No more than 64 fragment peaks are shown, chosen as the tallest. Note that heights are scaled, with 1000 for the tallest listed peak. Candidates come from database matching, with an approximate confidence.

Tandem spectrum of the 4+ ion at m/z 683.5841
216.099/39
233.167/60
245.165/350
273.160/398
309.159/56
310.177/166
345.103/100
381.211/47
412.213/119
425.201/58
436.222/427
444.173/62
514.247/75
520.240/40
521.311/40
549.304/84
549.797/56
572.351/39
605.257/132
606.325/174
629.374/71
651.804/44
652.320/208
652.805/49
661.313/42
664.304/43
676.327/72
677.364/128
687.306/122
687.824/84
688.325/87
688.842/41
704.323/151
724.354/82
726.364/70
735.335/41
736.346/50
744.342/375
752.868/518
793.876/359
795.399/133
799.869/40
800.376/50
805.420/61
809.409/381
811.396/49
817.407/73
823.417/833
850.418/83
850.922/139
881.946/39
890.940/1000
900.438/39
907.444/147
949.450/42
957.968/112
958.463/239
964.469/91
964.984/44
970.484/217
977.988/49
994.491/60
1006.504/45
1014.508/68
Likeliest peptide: FINDDVLTNLVNATTHHMWQFSK - strong, 90%
Modified residues: none
Error: -5.5 ppm
Bonds covered: 9 of 22
Observed mass: 2730.307 Da
Identified fragments:
233.167  a2
345.103  int NDD
381.211  y3
444.173  int NDDV
605.257  b5
651.804  y10++
676.327  a6
687.306  b6-NH3
704.323  b6
735.335  y12-H2O++
744.342  y12++
793.876  y13++
800.376  b7-NH3
817.407  b7
850.418  y14++
850.922  y14++ isotope
900.438  b8-H2O
907.444  y15++
949.450  y16-NH3++
957.968  y16++
958.463  y16++ isotope
1014.508  y17++

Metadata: Material from Flavobacterium sp. F52 was analysed. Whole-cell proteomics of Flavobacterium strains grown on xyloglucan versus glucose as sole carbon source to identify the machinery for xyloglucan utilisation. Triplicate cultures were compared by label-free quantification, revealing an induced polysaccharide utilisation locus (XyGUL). Cultures harvested at mid-late growth, lysed by boiling in LDS buffer, single SDS-PAGE gel band excised, reduced/alkylated, trypsin digested; nanoLC-ESI-MS/MS on Orbitrap Fusion, 60 min gradient, 25 cm column; MaxQuant LFQ. Sample conditions: strain: DSM2064 (UW101); material: whole cells; medium: minimal A medium with xyloglucan. For digestion, trypsin was used. The peptides were measured on Orbitrap Fusion.